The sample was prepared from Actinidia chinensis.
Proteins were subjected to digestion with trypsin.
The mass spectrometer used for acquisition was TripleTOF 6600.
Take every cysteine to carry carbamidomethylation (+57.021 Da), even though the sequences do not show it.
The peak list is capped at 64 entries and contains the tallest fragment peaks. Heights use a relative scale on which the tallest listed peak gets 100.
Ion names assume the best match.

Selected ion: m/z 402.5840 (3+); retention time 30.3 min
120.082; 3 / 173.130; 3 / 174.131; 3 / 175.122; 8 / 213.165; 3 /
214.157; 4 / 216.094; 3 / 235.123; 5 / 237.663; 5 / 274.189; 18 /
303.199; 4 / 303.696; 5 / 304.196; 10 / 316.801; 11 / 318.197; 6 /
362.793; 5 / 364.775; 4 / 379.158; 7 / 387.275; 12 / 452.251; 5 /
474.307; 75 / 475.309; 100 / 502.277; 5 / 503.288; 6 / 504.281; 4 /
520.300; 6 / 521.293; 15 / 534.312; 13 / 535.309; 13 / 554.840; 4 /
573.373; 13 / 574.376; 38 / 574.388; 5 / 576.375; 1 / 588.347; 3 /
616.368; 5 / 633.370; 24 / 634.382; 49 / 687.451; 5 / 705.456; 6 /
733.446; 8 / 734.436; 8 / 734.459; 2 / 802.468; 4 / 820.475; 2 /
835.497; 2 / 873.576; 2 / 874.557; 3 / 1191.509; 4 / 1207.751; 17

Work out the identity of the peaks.
175.122: y1, 274.189: y2, 387.275: y3, 474.307: y4, 502.277: b5-H2O, 520.300: b5, 573.373: y5, 633.370: b6

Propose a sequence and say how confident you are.
VPHSVLVSLVR
Probability correct: 0.99

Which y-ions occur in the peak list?
y1, y2, y3, y4 and y5.

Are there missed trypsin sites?
No.